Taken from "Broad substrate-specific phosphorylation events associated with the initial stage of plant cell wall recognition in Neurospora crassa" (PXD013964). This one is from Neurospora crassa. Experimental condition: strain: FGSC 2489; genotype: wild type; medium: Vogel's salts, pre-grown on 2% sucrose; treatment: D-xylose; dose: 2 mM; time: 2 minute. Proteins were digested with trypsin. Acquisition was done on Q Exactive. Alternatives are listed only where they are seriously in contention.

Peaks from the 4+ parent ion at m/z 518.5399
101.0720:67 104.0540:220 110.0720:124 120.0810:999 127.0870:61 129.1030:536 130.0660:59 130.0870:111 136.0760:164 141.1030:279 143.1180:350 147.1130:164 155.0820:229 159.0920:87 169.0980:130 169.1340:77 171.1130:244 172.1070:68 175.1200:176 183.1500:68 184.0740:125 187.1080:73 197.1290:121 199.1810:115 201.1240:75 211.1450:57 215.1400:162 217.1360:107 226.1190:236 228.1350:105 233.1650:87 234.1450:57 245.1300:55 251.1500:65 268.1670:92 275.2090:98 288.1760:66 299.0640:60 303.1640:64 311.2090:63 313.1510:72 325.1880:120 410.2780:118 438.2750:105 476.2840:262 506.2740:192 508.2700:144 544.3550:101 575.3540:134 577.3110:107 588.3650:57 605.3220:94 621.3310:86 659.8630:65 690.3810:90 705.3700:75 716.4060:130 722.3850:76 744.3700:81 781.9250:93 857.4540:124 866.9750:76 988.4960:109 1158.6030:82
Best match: APGLGLMLERPVFDVSNKK
Estimated confidence: 99%
Precursor mass error: +0.4 ppm | Matched intensity: 47% | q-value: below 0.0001 | From protein: tRNA pseudouridine synthase 1 (NCU07528, U9W3P8) | Residues: 520-538 | Protein's organism: Neurospora crassa | Neutral mass: 2070.130 Da
Peaks accounted for: 120.0810 -> immonium F; 129.1030 -> y1-H2O; 141.1030 -> a2; 476.2840 -> y4; 226.1190 -> b3; 104.0540 -> immonium M; 147.1130 -> y1; 575.3540 -> y5; 169.0980 -> b2; 716.4060 -> y12++; 325.1880 -> internal PGLG; 130.0870 -> y1-NH3; 228.1350 -> internal GLG; 438.2750 -> internal PGLGL; 275.2090 -> y2; 781.9250 -> y13++; 268.1670 -> internal PGL; 690.3810 -> y6; 866.9750 -> y15++; 659.8630 -> y11++